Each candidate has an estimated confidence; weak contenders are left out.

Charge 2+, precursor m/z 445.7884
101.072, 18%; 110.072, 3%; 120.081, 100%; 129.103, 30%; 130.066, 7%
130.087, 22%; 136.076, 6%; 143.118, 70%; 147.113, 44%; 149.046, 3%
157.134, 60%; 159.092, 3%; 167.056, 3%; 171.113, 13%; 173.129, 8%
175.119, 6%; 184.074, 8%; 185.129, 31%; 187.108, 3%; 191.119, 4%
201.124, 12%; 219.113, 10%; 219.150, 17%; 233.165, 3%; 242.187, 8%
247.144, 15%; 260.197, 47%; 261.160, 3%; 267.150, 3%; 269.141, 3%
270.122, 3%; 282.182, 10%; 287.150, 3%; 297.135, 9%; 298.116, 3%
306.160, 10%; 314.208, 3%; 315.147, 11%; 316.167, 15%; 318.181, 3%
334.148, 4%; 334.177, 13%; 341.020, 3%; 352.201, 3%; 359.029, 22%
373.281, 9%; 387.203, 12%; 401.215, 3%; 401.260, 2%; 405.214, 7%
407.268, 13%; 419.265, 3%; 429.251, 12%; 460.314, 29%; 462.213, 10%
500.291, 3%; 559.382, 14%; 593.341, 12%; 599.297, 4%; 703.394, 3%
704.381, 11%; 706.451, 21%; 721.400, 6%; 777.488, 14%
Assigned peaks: 147.11 is y1, 260.20 is y2, 373.28 is y3, 460.31 is y4, 559.38 is y5, 706.45 is y6, 777.49 is y7, 185.13 is b2, 129.10 is y1-H2O, 130.09 is y1-NH3, 242.19 is y2-H2O, 500.29 is b5-H2O, 157.13 is a2, 173.13 is int(SI-CO), 187.11 is int(VS), 191.12 is int(AF-CO), 201.12 is int(SI), 219.11 is int(AF), 219.15 is int(FV-CO), 247.14 is int(FV), 314.21 is int(SIL), 316.17 is int(FVS-H2O), 318.18 is int(AFV), 334.18 is int(FVS), 405.21 is int(AFVS), 120.08 is imm F
Sequences that fit:
1. LAFVSILK (confidence 99%)
Mods: none
Elemental formula: C44H75N9O10
Monoisotopic mass: 889.5637 Da
Precursor mass error: -1.6 ppm
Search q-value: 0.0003
Precursor neutral mass: 889.562 Da
Residues whose order the peaks leave open: none

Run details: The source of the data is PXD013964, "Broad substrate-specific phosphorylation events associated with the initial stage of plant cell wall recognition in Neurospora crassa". Sample organism: Neurospora crassa. Sample details: strain: FGSC 2489; genotype: wild type; medium: Vogel's salts, pre-grown on 2% sucrose; treatment: cellobiose; dose: 0.5%; time: 2 minute. Proteolysis was carried out with trypsin. Acquisition instrument: Q Exactive.